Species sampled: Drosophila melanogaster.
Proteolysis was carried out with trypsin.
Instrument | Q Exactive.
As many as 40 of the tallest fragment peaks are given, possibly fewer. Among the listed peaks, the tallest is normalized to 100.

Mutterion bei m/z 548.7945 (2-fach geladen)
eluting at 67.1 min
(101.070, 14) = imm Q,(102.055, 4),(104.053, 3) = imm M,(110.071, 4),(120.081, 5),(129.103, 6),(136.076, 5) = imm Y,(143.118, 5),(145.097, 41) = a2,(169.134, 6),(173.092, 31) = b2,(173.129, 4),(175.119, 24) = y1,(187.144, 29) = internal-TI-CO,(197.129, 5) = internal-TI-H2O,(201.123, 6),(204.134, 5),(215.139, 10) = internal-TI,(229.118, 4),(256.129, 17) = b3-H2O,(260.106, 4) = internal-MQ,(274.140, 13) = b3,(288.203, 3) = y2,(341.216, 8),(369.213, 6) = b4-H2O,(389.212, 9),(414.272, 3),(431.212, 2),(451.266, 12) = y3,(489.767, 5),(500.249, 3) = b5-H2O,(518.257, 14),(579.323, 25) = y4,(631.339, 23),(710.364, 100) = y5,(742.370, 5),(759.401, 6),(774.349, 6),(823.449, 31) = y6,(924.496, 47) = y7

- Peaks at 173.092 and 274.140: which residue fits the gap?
  The separation is 101.048, consistent with threonine (T) at residue mass 101.048.

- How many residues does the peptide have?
  A total of 9 residues.

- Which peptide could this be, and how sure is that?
  TATIMQYLR [confident]

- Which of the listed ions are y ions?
  y1, y2, y3, y4, y5, y6 and y7.

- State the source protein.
  Dynein-1, subspecies f (Dhc98D, Q9VAV5), residues 3019 to 3027.

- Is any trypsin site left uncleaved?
  No.